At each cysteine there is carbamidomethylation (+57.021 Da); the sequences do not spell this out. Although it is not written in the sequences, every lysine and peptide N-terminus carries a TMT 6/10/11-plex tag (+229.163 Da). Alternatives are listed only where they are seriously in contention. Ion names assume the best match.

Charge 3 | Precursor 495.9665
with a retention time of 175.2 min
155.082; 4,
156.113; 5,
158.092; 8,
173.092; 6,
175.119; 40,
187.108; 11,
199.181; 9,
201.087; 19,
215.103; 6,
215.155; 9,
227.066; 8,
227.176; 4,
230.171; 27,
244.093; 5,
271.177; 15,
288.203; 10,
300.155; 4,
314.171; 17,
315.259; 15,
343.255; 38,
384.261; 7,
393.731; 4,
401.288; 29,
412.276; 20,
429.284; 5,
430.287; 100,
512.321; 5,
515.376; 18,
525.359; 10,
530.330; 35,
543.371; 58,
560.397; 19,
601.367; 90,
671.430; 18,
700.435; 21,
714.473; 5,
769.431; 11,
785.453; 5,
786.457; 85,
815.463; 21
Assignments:
y1: 175.119
y2: 288.203
y3: 401.288
y4: 530.330
y5: 601.367
y6: 700.435
y7: 815.463
b1: 343.255
b2: 430.287
b3: 543.371
b4: 671.430
b5: 786.457
y1-17: 158.092
y2-17: 271.177
y3-17: 384.261
y4-18: 512.321
b2-18: 412.276
b3-18: 525.359
b5-17: 769.431
a1: 315.259
a3: 515.376
int AE-28: 173.092
int DV-28: 187.108
int LI-28: 199.181
int AE: 201.087
int DV: 215.103
int LI: 227.176
int QD: 244.093
int VAE: 300.155
int AEL: 314.171
intact tag: 230.171
Best candidate: LSLQDVAELIR
Confidence: almost certain, 99%
Modified residues: only the fixed ones | Formula: C63[13C]4H117N16[15N]O20 | Calculated mass: 1484.8765 Da | Error: +0.8 ppm | Backbone bonds with an ion: 10 of 10 | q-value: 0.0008 | Protein's organism: Homo sapiens | Neutral mass: 1484.878 Da

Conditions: Sampled organism(s): Homo sapiens. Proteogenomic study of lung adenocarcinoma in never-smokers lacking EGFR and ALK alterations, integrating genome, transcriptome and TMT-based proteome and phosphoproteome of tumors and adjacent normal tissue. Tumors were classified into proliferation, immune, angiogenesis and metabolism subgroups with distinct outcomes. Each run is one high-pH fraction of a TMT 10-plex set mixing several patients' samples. Recorded for this sample: material: lung tissue; clinical group: never-smoker lung adenocarcinoma without EGFR or ALK alteration; extract: tryptic peptides, high-pH reversed-phase fraction, global proteome; fraction: 14. Peptides were produced with trypsin as the protease. How were the spectra acquired? On Q Exactive, using HCD.